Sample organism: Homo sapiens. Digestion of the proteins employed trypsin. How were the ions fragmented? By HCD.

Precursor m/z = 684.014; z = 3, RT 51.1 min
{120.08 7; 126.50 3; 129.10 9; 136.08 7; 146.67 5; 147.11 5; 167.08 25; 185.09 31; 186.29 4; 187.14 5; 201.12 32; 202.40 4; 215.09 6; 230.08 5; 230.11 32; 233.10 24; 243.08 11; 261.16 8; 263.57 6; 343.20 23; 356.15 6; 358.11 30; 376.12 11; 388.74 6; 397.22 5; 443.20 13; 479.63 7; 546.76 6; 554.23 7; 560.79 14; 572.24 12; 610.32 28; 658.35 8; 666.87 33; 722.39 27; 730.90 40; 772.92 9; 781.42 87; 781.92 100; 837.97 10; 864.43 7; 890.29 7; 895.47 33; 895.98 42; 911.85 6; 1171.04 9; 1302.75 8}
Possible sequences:
1. EMDITQLVQQRFWNNK (prob. 99%)
Calculated mass: 2049.0102 Da
Matched intensity: 73%
Species: Homo sapiens
Annotation: 120.08 is Imm-F | 129.10 is y1-H2O | 147.11 is y1 | 230.11 is internal TQ | 233.10 is a2 | 243.08 is b2-H2O | 261.16 is y2 | 343.20 is internal ITQ | 358.11 is b3-H2O | 376.12 is b3 | 560.79 is y8++ | 572.24 is b5-H2O | 610.32 is y9++ | 658.35 is y10-NH3++ | 666.87 is y10++ | 722.39 is y11-NH3++ | 730.90 is y11++ | 772.92 is y12-NH3++ | 781.42 is y12++ | 781.92 is y12++ 13C | 837.97 is y13++ | 895.47 is y14++ | 895.98 is y14++ 13C